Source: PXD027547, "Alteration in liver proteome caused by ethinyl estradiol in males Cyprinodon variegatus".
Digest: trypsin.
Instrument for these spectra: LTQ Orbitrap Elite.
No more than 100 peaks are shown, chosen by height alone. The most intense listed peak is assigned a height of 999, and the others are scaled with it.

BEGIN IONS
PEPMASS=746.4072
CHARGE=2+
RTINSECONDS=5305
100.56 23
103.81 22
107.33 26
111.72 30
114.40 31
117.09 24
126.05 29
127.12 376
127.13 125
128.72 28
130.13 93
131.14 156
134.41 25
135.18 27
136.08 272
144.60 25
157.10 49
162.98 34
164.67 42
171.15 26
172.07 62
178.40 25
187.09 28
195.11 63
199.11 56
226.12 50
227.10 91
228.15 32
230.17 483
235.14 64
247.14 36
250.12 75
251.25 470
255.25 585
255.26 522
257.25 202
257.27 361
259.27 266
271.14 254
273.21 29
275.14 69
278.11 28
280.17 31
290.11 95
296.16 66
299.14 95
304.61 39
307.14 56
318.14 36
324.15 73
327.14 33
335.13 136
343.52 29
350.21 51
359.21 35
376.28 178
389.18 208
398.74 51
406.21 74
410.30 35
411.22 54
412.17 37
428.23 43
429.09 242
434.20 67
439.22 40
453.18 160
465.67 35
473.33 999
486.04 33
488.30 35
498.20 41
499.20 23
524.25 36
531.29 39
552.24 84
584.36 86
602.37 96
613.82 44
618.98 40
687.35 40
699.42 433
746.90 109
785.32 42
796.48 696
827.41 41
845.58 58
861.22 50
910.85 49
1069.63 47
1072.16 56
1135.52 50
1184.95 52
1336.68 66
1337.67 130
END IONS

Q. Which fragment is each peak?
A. 127.12 -> reporter ion | 127.13 -> reporter ion | 130.13 -> reporter ion | 131.14 -> reporter ion | 136.08 -> immonium Y | 157.10 -> b2 | 230.17 -> cleaved tag | 271.14 -> b3 | 324.15 -> int. PPE | 335.13 -> int. GNY | 376.28 -> y1 | 398.74 -> y5++ | 406.21 -> a4 | 434.20 -> b4 | 473.33 -> y2 | 498.20 -> int. GNYY | 499.20 -> int. GNYY isotope | 584.36 -> y3-H2O | 602.37 -> y3 | 699.42 -> y4 | 796.48 -> y5

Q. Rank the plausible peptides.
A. VGNYYVPPEPK(tmt) (confident)

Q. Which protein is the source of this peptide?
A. Large ribosomal subunit protein uL30 (A0A3Q2CRE4), residues 75 to 85.